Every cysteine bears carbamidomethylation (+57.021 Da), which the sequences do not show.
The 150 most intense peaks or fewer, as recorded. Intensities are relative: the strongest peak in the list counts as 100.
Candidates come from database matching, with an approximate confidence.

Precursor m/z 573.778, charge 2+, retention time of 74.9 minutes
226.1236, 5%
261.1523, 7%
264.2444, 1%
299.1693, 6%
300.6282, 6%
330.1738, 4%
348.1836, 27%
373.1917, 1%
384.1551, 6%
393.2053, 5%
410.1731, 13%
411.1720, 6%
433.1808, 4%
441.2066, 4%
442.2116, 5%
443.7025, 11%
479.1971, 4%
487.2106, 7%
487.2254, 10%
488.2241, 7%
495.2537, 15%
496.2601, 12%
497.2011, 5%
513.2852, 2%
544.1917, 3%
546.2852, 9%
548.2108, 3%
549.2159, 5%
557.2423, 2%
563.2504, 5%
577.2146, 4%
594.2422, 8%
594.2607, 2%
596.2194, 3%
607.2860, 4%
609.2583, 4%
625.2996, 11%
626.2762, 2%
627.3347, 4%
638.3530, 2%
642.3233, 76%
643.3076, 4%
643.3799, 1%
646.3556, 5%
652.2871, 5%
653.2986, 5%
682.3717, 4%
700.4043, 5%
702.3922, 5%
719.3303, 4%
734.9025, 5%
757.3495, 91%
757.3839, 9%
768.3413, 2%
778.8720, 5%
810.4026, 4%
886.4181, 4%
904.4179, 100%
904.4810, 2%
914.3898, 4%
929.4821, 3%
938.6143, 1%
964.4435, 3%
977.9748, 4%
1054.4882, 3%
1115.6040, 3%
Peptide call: EIFDFFSNK
Conf.: 99%
PTMs: none; Formula: C55H75N11O16; Monoisotopic mass: 1145.5393 Da; Bond coverage: 6 of 8; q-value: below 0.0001; Precursor neutral mass: 1145.541 Da
Assigned peaks:
261.1523  y2
348.1836  y3
495.2537  y4
642.3233  y5
757.3495  y6
904.4179  y7
652.2871  b5
330.1738  y3-H2O
625.2996  y5-NH3
886.4181  y7-H2O
443.7025  y7-H2O++
487.2254  b4-H2O
497.2011  int DFFS
488.2241  b4-H2O 13C

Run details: Sample origin: Flavobacterium johnsoniae. Sample details: medium: CYE medium. The proteins were cleaved with trypsin. Mass spectrometer used: timsTOF Pro.